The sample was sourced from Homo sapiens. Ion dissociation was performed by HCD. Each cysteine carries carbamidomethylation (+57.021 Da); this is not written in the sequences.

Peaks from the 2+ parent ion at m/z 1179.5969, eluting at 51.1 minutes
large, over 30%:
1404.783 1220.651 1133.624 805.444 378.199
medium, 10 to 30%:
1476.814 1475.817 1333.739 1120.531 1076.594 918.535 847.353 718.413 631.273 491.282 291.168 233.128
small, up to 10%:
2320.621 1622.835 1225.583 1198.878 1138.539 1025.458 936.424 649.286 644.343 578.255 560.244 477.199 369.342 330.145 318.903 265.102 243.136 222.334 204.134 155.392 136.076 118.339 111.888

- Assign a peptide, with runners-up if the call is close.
  PYSETASFAALSGGTLSGGILSSGK (99%)

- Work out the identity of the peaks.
  immonium Y: 136.076
y2: 204.134
a2: 233.128
y3: 291.168
b3-18: 330.145
y4: 378.199
b4: 477.199
y5: 491.282
b5-18: 560.244
b5: 578.255
b6-18: 631.273
b6: 649.286
y8: 718.413
y9: 805.444
y10: 918.535
b9-18: 936.424
b10: 1025.458
y12: 1076.594
b11-18: 1120.531
y13: 1133.624
b11: 1138.539
y14: 1220.651
b12: 1225.583
y15: 1333.739
y16: 1404.783
y17: 1475.817